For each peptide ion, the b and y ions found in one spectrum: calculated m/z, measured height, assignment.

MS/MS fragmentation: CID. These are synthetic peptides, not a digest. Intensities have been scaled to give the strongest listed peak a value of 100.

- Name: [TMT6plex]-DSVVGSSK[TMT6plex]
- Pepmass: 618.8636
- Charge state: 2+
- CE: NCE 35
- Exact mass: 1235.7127
mass	rel. int. [%]	label
345.197	40	b1
376.276	34	y1
403.253	4	y6^2+
432.229	37	b2
463.308	25	y2
531.298	86	b3
550.340	22	y3
607.361	97	y4
630.366	50	b4
687.387	15	b5
706.430	100	y5
774.419	14	b6
805.498	25	y6
861.452	9	b7
892.530	52	y7
END

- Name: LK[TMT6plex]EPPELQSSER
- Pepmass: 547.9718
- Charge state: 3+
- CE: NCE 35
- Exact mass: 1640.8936
mass	rel. int. [%]	label
175.119	1	y1
300.700	2	b3^2+
349.226	8	b4^2+
360.188	2	y6^2+
391.194	2	y3
397.752	3	b5^2+
462.274	9	b6^2+
471.349	10	b2
473.235	6	y8^2+
478.226	6	y4
518.816	6	b7^2+
521.762	100	y9^2+
582.845	9	b8^2+
586.283	1	y10^2+
600.392	36	b3
606.284	7	y5
626.361	3	b9^2+
669.877	1	b10^2+
697.445	2	b4
719.368	5	y6
848.411	1	y7
923.540	1	b6
945.464	5	y8
END

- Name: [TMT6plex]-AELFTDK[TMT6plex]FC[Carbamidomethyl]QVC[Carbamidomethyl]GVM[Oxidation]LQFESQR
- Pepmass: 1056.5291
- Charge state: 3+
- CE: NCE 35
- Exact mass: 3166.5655
mass	rel. int. [%]	label
390.210	10	y3
430.250	20	b2
543.334	10	b3
632.371	20	b7^2+
666.321	10	y5
705.905	20	b8^2+
785.921	20	b9^2+
794.379	20	y6
849.950	50	b10^2+
899.484	80	b11^2+
906.477	90	b6
907.463	40	y7
952.926	10	y15^2+
979.499	10	b12^2+
1008.010	30	b13^2+
1131.062	20	b15^2+
1131.555	100	y16^2+
1153.567	20	y9
1187.604	20	b16^2+
1189.069	20	y17^2+
1210.589	10	y10
1239.593	20	y18^2+
1251.633	10	b17^2+
1263.735	20	b7
1313.127	20	y19^2+
1325.168	20	b18^2+
1369.669	30	y20^2+
1370.619	20	y11
1389.689	30	b19^2+
1410.803	10	b8
1434.190	20	y21^2+
1469.688	30	y12
1497.234	20	b21^2+
1957.992	10	b12
END

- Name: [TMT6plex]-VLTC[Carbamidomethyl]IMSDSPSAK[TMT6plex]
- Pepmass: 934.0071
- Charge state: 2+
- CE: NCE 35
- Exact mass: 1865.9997
mass	rel. int. [%]	label
329.239	11	b1
376.276	16	y1
442.323	16	b2
447.313	11	y2
534.345	5	y3
543.370	11	b3
631.398	32	y4
703.401	16	b4
713.349	5	y11^2+
718.430	100	y5
816.485	25	b5
833.457	11	y6
920.489	16	y7
947.526	16	b6
1034.558	7	b7
1051.529	30	y8
1149.585	77	b8
1164.613	9	y9
1236.617	16	b9
1324.644	11	y10
1420.701	7	b11
1425.692	16	y11
1491.739	9	b12
1538.776	11	y12
END

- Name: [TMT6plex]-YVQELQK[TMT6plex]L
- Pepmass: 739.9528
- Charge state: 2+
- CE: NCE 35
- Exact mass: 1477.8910
mass	rel. int. [%]	label
393.234	19	b1
430.276	1	y5^2+
489.360	32	y2
492.302	15	b2
494.305	4	y6^2+
543.840	2	y7^2+
617.418	43	y3
620.361	20	b3
674.405	100	b7^2+
730.502	69	y4
749.403	14	b4
859.545	12	y5
862.487	13	b5
987.604	18	y6
990.546	10	b6
1086.672	22	y7
END

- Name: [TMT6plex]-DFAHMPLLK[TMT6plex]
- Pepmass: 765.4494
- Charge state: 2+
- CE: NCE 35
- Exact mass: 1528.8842
mass	rel. int. [%]	label
345.197	10	b1
376.276	14	y1
464.731	3	b6^2+
489.360	8	y2
492.266	11	b2
521.273	1	b7^2+
563.303	31	b3
577.815	19	b8^2+
593.354	3	y8^2+
602.444	2	y3
699.497	100	y4
700.362	61	b4
830.537	27	y5
831.402	59	b5
928.455	1	b6
967.596	20	y6
1038.633	7	y7
1041.539	4	b7
1154.623	9	b8
1185.702	9	y8
END

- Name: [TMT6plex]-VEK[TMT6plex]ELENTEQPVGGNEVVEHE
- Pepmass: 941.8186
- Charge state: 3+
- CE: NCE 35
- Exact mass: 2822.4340
mass	rel. int. [%]	label
285.119	4	y2
329.239	1	b1
408.273	1	b3^2+
414.162	6	y3
458.281	2	b2
472.794	7	b4^2+
513.230	6	y4
529.337	6	b5^2+
583.278	4	y11^2+
593.858	7	b6^2+
612.299	4	y5
647.307	1	y12^2+
650.879	11	b7^2+
701.403	8	b8^2+
741.341	3	y6
762.352	2	y14^2+
765.924	14	b9^2+
815.539	5	b3
819.374	2	y15^2+
829.954	100	b10^2+
855.384	5	y7
878.480	16	b11^2+
883.895	14	y16^2+
912.406	10	y8
928.014	17	b12^2+
969.427	10	y9
985.036	1	b14^2+
1042.057	9	b15^2+
1057.666	3	b5
1068.496	3	y10
1106.578	17	b16^2+
1156.113	3	b17^2+
1165.548	28	y11
1183.587	2	y19^2+
1186.708	3	b6
1205.647	23	b18^2+
1248.109	1	y20^2+
1270.168	2	b19^2+
1293.607	2	y12
1300.751	2	b7
1422.650	2	y13
1523.697	1	y14
1530.842	4	b9
1637.740	2	y15
1658.900	7	b10
END

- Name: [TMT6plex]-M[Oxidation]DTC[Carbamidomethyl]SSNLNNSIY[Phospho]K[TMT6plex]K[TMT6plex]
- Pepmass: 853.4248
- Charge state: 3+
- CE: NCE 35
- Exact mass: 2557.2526
mass	rel. int. [%]	label
367.270	2	y2^2+
376.276	36	y1
377.206	11	b1
488.785	15	y3^2+
492.233	24	b2
545.327	17	y4^2+
588.843	46	y5^2+
593.280	6	b3
645.865	43	y6^2+
702.886	32	y7^2+
733.534	17	y2
753.311	21	b4
759.428	77	y8^2+
816.450	39	y9^2+
840.343	10	b5
859.966	7	y10^2+
903.482	15	y11^2+
927.375	10	b6
976.563	32	y3
983.497	11	y12^2+
1034.021	100	y13^2+
1041.418	15	b7
1089.647	10	y4
1091.534	48	y14^2+
1154.502	20	b8
1176.679	10	y5
1268.545	13	b9
1290.722	5	y6
1382.588	9	b10
1404.765	5	y7
1469.620	2	b11
END